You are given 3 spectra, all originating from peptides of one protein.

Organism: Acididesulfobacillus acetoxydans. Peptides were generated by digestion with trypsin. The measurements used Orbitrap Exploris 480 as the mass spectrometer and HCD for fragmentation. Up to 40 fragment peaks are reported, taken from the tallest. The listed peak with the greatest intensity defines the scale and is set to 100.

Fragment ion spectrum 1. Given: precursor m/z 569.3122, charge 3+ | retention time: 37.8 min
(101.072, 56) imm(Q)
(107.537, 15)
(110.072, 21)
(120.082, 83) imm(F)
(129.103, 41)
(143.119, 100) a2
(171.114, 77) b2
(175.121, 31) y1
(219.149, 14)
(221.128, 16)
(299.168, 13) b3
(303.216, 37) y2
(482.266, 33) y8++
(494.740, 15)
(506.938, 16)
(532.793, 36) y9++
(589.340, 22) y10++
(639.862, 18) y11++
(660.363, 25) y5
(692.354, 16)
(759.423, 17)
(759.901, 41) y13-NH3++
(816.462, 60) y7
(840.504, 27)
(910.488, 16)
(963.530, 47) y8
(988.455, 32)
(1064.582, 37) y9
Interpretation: GLQETLTFGVELDKR (99%)

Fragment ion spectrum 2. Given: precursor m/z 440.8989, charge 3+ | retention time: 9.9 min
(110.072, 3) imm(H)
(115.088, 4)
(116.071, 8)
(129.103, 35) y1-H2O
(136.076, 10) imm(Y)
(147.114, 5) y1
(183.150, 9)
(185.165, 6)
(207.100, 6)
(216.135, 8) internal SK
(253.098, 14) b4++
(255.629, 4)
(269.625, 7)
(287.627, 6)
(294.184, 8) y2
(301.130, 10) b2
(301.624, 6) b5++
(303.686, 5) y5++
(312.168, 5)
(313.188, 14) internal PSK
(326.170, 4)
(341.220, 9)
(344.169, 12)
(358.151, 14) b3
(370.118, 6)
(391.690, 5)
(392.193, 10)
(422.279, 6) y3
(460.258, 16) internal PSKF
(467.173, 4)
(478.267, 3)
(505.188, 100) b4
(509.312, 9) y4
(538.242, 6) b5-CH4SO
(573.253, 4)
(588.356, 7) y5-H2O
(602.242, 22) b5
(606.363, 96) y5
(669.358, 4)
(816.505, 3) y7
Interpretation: YHGM[Oxidation]PLPSKFK (99%)

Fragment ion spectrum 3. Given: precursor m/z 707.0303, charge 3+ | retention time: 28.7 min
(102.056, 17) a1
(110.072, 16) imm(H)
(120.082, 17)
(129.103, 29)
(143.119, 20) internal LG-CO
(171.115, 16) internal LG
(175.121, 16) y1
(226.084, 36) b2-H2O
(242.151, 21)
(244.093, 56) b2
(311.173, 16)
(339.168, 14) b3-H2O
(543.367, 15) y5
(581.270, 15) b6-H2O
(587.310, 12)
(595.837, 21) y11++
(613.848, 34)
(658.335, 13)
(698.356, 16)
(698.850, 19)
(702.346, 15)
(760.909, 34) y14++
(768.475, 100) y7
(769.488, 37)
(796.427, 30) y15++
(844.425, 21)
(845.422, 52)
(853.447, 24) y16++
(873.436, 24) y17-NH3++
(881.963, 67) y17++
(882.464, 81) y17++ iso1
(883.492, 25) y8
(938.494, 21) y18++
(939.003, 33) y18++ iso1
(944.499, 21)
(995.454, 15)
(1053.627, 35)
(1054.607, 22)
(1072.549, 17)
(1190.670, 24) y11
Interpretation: ENLGNAAQMHGIDPQALLAR (99%)

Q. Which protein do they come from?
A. Sulfite reductase (NADPH) (DEACI_1836, A0A8S0VWS6).

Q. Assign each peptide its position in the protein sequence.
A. ENLGNAAQMHGIDPQALLAR (39-58), GLQETLTFGVELDKR (172-186), YHGMPLPSKFK (187-197).

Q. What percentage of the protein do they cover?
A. They cover 15% of the protein, 46 of its 300 residues.